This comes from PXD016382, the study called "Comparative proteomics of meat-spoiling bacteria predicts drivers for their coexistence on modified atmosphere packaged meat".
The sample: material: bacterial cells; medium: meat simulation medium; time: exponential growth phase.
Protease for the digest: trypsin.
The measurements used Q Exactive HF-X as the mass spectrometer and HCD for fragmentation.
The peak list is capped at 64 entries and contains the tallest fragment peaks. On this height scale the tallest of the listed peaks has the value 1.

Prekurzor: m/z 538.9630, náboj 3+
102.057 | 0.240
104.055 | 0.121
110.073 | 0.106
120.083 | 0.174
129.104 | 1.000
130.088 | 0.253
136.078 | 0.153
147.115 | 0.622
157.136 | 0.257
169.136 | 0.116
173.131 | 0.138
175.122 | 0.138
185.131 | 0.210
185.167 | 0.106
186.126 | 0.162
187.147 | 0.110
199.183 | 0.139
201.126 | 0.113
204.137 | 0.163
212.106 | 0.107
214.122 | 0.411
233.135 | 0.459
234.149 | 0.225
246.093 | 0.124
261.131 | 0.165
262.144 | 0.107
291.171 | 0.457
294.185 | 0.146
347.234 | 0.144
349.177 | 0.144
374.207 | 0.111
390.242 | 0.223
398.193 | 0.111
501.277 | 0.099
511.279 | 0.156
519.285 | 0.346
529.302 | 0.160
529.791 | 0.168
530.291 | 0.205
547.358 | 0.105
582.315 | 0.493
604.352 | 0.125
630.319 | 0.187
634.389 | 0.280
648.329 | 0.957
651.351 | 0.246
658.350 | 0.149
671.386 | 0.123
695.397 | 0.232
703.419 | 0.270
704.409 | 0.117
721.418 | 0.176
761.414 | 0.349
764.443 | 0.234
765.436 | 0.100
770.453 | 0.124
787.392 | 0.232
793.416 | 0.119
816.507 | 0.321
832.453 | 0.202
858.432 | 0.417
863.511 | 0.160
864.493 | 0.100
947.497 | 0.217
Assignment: M[Oxidation]IHLAPNTSSSIISK (secure, 99%)
Modifications: oxidation on M1
Explained intensity: 33%
Precursor neutral mass: 1613.867 Da
Order not shown by the fragments: M1-I2, P6-N7, S11-I12
Labelled peaks:
102.057 | 0.240 <none>
104.055 | 0.121 <immonium M>
110.073 | 0.106 <immonium H>
120.083 | 0.174 <none>
129.104 | 1.000 <y1-H2O>
130.088 | 0.253 <y1-NH3>
136.078 | 0.153 <none>
147.115 | 0.622 <y1>
157.136 | 0.257 <none>
169.136 | 0.116 <none>
173.131 | 0.138 <none>
175.122 | 0.138 <none>
185.131 | 0.210 <none>
185.167 | 0.106 <none>
186.126 | 0.162 <none>
187.147 | 0.110 <none>
199.183 | 0.139 <none>
201.126 | 0.113 <none>
204.137 | 0.163 <none>
212.106 | 0.107 <none>
214.122 | 0.411 <none>
233.135 | 0.459 <a2>
234.149 | 0.225 <y2>
246.093 | 0.124 <none>
261.131 | 0.165 <b2>
262.144 | 0.107 <none>
291.171 | 0.457 <none>
294.185 | 0.146 <none>
347.234 | 0.144 <y3>
349.177 | 0.144 <none>
374.207 | 0.111 <none>
390.242 | 0.223 <none>
398.193 | 0.111 <b3>
501.277 | 0.099 <none>
511.279 | 0.156 <b4>
519.285 | 0.346 <none>
529.302 | 0.160 <none>
529.791 | 0.168 <none>
530.291 | 0.205 <none>
547.358 | 0.105 <y5>
582.315 | 0.493 <b5>
604.352 | 0.125 <none>
630.319 | 0.187 <none>
634.389 | 0.280 <y6>
648.329 | 0.957 <none>
651.351 | 0.246 <none>
658.350 | 0.149 <none>
671.386 | 0.123 <none>
695.397 | 0.232 <none>
703.419 | 0.270 <y7-H2O>
704.409 | 0.117 <none>
721.418 | 0.176 <y7>
761.414 | 0.349 <none>
764.443 | 0.234 <none>
765.436 | 0.100 <none>
770.453 | 0.124 <none>
787.392 | 0.232 <none>
793.416 | 0.119 <b7>
816.507 | 0.321 <none>
832.453 | 0.202 <none>
858.432 | 0.417 <none>
863.511 | 0.160 <none>
864.493 | 0.100 <none>
947.497 | 0.217 <none>